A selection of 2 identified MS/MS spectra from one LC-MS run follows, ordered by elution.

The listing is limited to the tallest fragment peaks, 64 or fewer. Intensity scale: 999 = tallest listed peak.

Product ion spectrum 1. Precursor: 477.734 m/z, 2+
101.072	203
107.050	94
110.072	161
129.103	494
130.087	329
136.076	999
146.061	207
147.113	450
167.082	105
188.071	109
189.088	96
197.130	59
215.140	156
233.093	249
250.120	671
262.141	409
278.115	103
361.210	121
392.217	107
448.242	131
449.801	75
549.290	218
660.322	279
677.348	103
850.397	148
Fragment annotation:
y1	147.113
y2	262.141
y3	361.210
y4	448.242
y5	549.290
y6	677.348
b2	278.115
y1-H2O	129.103
y1-NH3	130.087
y6-NH3	660.322
a2	250.120
internal-TS	189.088
imm. Q	101.072
imm. Y	136.076
Possible sequences:
- NYQTSVDK (0.99)
PTMs: none
Explained intensity: 76%
Cleavages seen: 6 of 7
Taxon: Equus caballus
Precursor neutral mass: 953.453 Da
Peptide ends: one end was not made by the enzyme
Order not fixed by the main ion series: N1-Y2

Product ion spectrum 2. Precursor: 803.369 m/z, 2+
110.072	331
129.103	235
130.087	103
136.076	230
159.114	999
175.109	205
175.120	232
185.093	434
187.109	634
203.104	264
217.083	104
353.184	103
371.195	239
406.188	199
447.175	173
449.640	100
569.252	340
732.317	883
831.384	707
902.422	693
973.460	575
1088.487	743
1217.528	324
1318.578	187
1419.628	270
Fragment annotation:
y1	175.120
y3	406.188
y4	569.252
y5	732.317
y6	831.384
y7	902.422
y8	973.460
y9	1088.487
y10	1217.528
y11	1318.578
y12	1419.628
b2	187.109
b4-H2O	371.195
a2	159.114
internal-TT-CO	175.109
internal-TT-H2O	185.093
internal-TT	203.104
internal-TTED	447.175
imm. Y	136.076
Possible sequences:
- SVTTEDAAVYYC[Carbamidomethyl]AR (0.99)
PTMs: carbamidomethylation on C12
Explained intensity: 90%
Cleavages seen: 11 of 13
Precursor neutral mass: 1604.723 Da
Peptide ends: one end was not made by the enzyme
Order not fixed by the main ion series: S1-V2, C12-A13

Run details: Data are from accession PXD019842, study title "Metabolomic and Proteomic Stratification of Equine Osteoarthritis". Sample source (organism): Equus caballus. Sample conditions: material: synovial fluid; extract: ProteoMiner depleted. The sample was digested using trypsin. The instrument in this experiment was Q Exactive.